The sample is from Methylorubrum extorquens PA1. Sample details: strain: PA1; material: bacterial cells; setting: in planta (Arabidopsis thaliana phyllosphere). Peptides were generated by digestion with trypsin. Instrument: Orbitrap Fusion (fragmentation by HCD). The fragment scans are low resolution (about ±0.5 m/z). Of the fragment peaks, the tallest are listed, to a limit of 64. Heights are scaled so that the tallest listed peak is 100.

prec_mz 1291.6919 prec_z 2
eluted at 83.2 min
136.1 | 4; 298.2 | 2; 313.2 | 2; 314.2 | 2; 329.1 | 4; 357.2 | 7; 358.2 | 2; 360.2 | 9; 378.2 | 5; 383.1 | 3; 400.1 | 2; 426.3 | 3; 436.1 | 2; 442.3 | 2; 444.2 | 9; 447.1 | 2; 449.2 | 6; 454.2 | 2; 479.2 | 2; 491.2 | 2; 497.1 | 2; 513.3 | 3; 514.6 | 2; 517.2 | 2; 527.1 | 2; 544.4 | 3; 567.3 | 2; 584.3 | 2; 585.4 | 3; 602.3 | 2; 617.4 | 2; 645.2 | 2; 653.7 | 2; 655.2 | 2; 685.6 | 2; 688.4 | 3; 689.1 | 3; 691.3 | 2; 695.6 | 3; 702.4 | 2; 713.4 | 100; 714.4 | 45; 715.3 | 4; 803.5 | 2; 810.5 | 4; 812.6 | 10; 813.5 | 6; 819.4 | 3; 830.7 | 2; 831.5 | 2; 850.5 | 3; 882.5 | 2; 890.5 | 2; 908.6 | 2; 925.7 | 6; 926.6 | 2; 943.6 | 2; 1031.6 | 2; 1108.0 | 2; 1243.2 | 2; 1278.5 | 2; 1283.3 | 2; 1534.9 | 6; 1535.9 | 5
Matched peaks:
357.2  y3
444.2  y4
713.4  y7
812.6  y8
925.7  y9
1534.9  y15
378.2  b3
819.4  b7
426.3  y4-H2O
908.6  y9-NH3
360.2  b3-H2O
544.4  b5-H2O
1031.6  b10-NH3
136.1  Imm-Y
358.2  y3 isotope
714.4  y7 isotope
813.5  y8 isotope
926.6  y9 isotope
1535.9  y15 isotope
Call: ITYIAQEAASPEAQAILVPGDSPLK
Match probability: 0.90
Also possible: none in contention
Mass error: +2.1 ppm
Share of listed intensity explained: 68%
Backbone bonds with an ion: 8 of 24
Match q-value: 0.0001
Protein: Putative aliphatic sulfonates-binding protein (KEC54_18750, A0AAX3WAH1)
Residues: 104-128
Organism: Methylorubrum extorquens
Observed mass: 2581.369 Da
Order taken from the database: I1-Y3, I4-E7, A8-S10, P11-I16, P19-D21, P23-K25